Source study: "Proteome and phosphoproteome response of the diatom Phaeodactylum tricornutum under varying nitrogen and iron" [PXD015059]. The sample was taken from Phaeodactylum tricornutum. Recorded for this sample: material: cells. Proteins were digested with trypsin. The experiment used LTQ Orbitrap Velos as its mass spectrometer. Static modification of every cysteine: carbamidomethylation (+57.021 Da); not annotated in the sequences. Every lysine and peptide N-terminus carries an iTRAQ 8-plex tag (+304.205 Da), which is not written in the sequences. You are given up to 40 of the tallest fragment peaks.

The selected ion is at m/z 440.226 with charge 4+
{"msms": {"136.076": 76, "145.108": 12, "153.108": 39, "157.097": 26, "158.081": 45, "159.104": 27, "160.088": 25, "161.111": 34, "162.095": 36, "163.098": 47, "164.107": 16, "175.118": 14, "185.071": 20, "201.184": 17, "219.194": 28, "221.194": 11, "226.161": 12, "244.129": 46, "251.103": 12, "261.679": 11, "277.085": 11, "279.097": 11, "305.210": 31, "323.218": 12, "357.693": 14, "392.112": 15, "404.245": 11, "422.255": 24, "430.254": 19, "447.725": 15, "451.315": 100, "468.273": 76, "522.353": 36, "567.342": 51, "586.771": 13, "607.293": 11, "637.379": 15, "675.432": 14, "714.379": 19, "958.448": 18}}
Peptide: YVM[Oxidation]EDYDAK
Match confidence: almost certain, 99%
Other possibilities: none
Modifications: oxidation on M3; Bonds covered: 7 of 8; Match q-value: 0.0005; Species: Phaeodactylum tricornutum; Precursor neutral mass: 1756.875 Da; Order taken from the database: E4-D5
Assigned peaks:
y1 451.32
b1 468.27
imm Y 136.08
b2 567.34
y2 522.35
tag ion 305.21
b3 714.38
b5 958.45
y3 637.38
internal-M[Oxidation]ED 392.11
y1^2 226.16
y2^2 261.68